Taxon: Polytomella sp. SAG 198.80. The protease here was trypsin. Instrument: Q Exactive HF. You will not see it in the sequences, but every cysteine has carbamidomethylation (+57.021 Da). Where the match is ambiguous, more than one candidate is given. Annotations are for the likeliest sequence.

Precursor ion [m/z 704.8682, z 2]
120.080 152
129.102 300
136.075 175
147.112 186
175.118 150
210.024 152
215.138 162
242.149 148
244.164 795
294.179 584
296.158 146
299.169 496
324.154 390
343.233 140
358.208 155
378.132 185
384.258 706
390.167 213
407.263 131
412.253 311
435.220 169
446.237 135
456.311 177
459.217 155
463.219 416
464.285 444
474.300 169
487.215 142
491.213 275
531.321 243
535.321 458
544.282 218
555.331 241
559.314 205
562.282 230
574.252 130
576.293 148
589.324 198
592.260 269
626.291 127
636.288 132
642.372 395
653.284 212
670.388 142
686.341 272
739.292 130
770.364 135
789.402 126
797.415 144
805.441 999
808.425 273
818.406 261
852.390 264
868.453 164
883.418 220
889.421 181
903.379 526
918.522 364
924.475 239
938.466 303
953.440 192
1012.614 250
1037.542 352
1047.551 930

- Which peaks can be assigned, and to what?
  y1 +K 147.112
y2 +P 244.164
y3 +V 343.233
y4 +I 456.311
y6 +AD 642.372
y7 +Y 805.441
y8 +L 918.522
b2 +IT 215.138
b4 +M(ox)E 491.213
y1-H2O 129.102
b8-CH4SO 889.421
a4 463.219
int(TM(ox)E) 378.132
int(M(ox)EL) 390.167
immonium Y 136.075

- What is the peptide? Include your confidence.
  #1 ITM(ox)ELYADIVPK - 99%

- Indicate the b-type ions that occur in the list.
  b2 and b4.

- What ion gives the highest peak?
  The ion at m/z 805.441 is y7, corresponding to the last 7 residues (YADIVPK), charge 1+.